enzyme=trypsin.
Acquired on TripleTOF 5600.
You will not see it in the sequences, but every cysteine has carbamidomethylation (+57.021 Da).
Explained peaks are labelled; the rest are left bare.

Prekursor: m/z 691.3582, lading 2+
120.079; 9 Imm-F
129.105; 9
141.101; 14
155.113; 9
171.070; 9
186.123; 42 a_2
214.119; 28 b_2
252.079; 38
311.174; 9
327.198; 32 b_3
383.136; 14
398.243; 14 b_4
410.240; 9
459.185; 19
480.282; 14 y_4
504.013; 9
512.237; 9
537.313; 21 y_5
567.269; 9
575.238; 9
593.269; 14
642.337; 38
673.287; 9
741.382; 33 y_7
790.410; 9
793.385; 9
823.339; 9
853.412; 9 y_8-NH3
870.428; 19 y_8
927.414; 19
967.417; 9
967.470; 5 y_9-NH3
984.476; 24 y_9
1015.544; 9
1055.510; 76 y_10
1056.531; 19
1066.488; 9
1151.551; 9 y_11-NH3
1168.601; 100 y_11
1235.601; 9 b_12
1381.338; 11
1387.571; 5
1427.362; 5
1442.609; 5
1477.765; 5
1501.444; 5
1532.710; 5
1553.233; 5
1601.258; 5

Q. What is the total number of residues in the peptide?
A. Length: 13 residues.

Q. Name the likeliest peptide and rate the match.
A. NVIANEGFGGLYK 99%

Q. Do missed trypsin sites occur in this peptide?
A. No missed sites.

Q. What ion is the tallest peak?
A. That's y_11 at m/z 1168.601, in other words the last 11 residues (IANEGFGGLYK), charge 1+.

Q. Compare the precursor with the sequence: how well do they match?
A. The theoretical m/z is 691.3592, which gives an error of -1.4 ppm.

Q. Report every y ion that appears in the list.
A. y4, y5, y7, y8, y9, y10 and y11.